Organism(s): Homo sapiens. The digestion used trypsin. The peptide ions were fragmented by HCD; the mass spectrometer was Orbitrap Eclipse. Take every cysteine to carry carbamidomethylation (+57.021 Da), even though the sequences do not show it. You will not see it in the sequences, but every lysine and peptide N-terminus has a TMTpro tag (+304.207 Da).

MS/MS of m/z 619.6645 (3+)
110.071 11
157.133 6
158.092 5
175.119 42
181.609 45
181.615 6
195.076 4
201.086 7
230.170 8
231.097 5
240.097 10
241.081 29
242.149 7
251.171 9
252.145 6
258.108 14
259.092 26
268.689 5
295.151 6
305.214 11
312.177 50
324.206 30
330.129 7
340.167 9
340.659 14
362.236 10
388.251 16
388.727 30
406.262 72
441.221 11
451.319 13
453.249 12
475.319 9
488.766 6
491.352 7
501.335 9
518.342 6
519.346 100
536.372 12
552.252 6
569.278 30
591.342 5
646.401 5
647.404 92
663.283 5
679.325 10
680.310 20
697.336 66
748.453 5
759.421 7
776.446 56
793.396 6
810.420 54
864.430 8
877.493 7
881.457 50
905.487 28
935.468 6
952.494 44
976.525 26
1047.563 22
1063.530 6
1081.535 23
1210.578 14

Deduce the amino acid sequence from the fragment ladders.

With a charge of 3+, the precursor at m/z 619.6645 amounts to 1855.972 Da as a neutral molecule.

Series: y; read from: C-terminus; start: water plus a proton (19.018):
y1 175.119: +156.101 = R
y2 312.177: +137.058 = H
y3 441.221: +129.044 = E
y4 569.278: +128.057 = Q
y5 697.336: +128.058 = Q
y6 810.420: +113.084 = L/I
y7 881.457: +71.037 = A
y8 952.494: +71.037 = A
y9 1081.535: +129.041 = E
y10 1210.578: +129.043 = E
Mass difference, last y ion to MH+: 646.40 = a gap consistent with R + W, after taking off the terminal +304.21

The b series goes from the N-terminus, and its starting value is a proton (1.007):
b1 406.262: +405.255 = T with the terminal +304.21
b2 519.346: +113.084 = L/I
b3 647.404: +128.058 = Q
b4 776.446: +129.042 = E
b5 905.487: +129.041 = E
b6 976.525: +71.038 = A
b7 1047.563: +71.038 = A

Result: TLQEEAAIQQEHR, 1855.971 Da (calculated). These steps cannot tell L from I.

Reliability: 99%
Identified fragments: 110.071 = H immonium | 158.092 = y1-NH3 | 175.119 = y1 | 201.086 = EA internal | 231.097 = EE-CO internal | 240.097 = QE-H2O internal | 241.081 = EE-H2O internal | 242.149 = LQ internal | 258.108 = QE internal | 259.092 = EE internal | 295.151 = y2-NH3 | 305.214 = whole tag | 312.177 = y2 | 330.129 = EEA internal | 340.167 = y5-H2O++ | 340.659 = y5-NH3++ | 406.262 = b1 | 441.221 = y3 | 491.352 = a2 | 501.335 = b2-H2O | 519.346 = b2 | 552.252 = y4-NH3 | 569.278 = y4 | 647.404 = b3 | 679.325 = y5-H2O | 680.310 = y5-NH3 | 697.336 = y5 | 748.453 = a4 | 759.421 = b4-NH3 | 776.446 = b4 | 793.396 = y6-NH3 | 810.420 = y6 | 864.430 = y7-NH3 | 877.493 = a5 | 881.457 = y7 | 905.487 = b5 | 935.468 = y8-NH3 | 952.494 = y8 | 976.525 = b6 | 1047.563 = b7 | 1063.530 = y9-H2O | 1081.535 = y9 | 1210.578 = y10